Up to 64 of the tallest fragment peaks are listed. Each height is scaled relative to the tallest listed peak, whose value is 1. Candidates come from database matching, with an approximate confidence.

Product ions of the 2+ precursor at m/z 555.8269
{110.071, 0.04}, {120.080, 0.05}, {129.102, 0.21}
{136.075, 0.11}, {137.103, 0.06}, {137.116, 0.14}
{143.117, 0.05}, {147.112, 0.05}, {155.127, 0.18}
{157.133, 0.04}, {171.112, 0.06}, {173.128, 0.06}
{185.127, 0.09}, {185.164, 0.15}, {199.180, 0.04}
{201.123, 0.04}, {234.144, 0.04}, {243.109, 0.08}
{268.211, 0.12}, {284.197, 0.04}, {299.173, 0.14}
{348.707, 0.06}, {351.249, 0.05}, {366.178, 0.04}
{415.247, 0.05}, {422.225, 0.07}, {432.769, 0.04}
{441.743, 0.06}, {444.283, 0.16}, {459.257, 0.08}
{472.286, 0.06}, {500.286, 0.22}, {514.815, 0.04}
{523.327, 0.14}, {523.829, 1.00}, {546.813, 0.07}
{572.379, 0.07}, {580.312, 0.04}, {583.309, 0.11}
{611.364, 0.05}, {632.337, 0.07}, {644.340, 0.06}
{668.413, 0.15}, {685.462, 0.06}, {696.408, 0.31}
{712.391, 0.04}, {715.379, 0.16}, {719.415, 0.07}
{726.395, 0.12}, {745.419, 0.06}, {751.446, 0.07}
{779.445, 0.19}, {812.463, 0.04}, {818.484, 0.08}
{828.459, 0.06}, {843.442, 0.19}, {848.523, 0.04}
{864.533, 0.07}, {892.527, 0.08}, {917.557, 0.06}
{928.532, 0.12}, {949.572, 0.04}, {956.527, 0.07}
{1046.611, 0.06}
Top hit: R(+10)IGYPVM(ox)IK(+8) (confidence 0.99)
Elemental formula: C38[13C]12H85N7[15N]6O12S | Calculated mass: 1109.6386 Da | Mass error: +0.6 ppm | Matched intensity: 52% | Bond coverage: 5 of 8 | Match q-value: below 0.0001 | From protein: Methylcrotonoyl-CoA carboxylase subunit alpha, mitochondrial (MCCC1, Q96RQ3) | Residues whose order the peaks leave open: R1-Y4
Fragment ions: [(523.829, "prec-64^2"), (696.408, "b6"), (500.286, "b4"), (843.442, "b7"), (779.445, "b7-64"), (155.127, "y1"), (668.413, "a6"), (137.116, "y1-18"), (299.173, "b5^2"), (268.211, "y2"), (928.532, "a8"), (136.075, "imm Y"), (892.527, "b8-64"), (422.225, "b7^2"), (956.527, "b8"), (348.707, "b6^2"), (351.249, "y3-64"), (415.247, "y3"), (611.364, "y5"), (580.312, "b5-17")]

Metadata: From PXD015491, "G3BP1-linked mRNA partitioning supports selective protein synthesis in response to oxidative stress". The sample comes from Homo sapiens. The study asks how the stress granule nucleator G3BP1 partitions mRNAs and proteins under arsenite-induced oxidative stress in prostate cancer PC-3 cells. For proteomics, APEX proximity labelling compared heavy SILAC cells expressing APEX-G3BP1 with light SILAC cells expressing empty APEX vector, with or without arsenite. Biotinylated proteins were pulled down with streptavidin and the light and heavy samples were mixed per run. The peptides come from proteins digested with trypsin. The instrument was Orbitrap Fusion Lumos, and the fragmentation method was HCD.